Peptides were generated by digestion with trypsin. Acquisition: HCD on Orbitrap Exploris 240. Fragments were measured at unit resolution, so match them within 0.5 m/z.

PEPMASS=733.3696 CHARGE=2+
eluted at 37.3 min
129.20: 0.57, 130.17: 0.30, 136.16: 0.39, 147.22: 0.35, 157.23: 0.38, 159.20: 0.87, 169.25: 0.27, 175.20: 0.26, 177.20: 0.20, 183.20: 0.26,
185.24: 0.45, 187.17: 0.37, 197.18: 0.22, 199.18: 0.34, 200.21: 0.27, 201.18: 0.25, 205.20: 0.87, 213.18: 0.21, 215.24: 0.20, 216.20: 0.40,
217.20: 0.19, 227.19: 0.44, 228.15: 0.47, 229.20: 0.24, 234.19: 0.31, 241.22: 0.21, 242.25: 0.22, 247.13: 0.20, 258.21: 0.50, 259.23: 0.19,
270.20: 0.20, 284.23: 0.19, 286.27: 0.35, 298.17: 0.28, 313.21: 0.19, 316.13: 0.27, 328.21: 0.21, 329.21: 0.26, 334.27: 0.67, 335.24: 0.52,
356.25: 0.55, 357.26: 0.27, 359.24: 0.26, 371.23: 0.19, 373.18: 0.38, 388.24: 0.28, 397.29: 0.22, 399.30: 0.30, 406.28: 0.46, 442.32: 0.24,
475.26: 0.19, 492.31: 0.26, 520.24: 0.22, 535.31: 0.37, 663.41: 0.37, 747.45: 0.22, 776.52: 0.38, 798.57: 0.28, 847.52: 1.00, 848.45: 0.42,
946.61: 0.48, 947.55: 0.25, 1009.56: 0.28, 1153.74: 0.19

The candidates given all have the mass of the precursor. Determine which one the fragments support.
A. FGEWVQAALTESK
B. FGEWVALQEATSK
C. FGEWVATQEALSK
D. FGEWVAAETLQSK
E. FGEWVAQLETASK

FGEWVALQEATSK (B). The b and y ion matches total 8 for A, 13 for B, 9 for C, 10 for D and 11 for E.

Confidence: 99%
Explained peaks: 147.22 y1 | 234.19 y2 | 406.28 y4 | 535.31 y5 | 663.41 y6 | 776.52 y7 | 847.52 y8 | 946.61 y9 | 205.20 b2 | 334.27 b3 | 520.24 b4 | 129.20 y1-H2O | 187.17 b2-H2O | 316.13 b3-H2O | 177.20 a2 | 492.31 a4 | 159.20 imm W | 848.45 y8 M+1 | 947.55 y9 M+1